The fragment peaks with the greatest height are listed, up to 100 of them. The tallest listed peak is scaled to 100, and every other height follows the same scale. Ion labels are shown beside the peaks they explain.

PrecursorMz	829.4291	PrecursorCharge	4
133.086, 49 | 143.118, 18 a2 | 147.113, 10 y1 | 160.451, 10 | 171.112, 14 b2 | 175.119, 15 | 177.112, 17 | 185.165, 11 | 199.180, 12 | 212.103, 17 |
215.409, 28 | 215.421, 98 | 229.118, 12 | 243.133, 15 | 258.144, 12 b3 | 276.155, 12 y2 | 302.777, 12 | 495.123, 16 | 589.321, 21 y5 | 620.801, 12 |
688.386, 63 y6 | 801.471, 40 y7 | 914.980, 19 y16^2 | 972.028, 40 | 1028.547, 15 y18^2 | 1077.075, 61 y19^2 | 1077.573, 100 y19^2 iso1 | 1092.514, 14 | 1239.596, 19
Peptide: GLSTGLGDEGGFAPNLDSNREALELIVEAIEK - 0.90
Modifications: none
Elemental formula: C143H232N38O52
Mass error: +5.9 ppm
Bonds covered: 10 of 31
Residues the ladder does not order: G1-L2, T4-A13, N15-L16, D17-L25, E28-I30

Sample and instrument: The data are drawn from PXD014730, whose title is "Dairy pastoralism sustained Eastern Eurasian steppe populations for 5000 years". Sample conditions: organism: Homo sapiens (ancient); material: dental calculus; extract: demineralized, SP3 protein extraction. Proteolytic enzyme: trypsin. Recorded on Q Exactive.